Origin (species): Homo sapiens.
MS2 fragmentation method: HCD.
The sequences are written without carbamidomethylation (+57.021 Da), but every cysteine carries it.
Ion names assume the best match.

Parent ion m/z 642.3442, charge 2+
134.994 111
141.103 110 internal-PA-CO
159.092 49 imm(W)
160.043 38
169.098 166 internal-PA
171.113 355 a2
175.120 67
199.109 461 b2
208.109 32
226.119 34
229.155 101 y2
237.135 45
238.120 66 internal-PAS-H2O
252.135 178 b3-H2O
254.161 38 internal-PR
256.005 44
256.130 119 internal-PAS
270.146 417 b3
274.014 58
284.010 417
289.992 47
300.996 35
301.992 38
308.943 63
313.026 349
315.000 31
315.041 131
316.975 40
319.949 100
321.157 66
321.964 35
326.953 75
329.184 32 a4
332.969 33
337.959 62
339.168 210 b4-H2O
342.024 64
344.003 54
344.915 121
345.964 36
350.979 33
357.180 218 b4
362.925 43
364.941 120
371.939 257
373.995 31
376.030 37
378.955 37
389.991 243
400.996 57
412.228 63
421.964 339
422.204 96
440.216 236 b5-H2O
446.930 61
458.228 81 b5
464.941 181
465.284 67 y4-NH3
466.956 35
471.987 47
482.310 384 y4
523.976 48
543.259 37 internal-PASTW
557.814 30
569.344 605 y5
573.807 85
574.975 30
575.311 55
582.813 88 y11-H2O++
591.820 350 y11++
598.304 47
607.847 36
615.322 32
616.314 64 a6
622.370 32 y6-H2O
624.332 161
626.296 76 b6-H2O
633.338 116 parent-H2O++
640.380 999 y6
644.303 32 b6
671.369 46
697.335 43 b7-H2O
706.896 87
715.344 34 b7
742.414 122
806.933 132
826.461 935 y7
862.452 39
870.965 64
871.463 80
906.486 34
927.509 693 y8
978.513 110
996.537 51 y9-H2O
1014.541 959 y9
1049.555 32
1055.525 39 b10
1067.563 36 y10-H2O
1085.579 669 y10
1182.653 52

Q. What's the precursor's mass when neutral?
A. 1282.674 Da; that is (m/z − 1.00728) times 2.

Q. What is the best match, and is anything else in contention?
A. TPASTWASPRPL (99%)

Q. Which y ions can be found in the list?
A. y2, y4, y5, y6, y7, y8, y9, y10 and y11.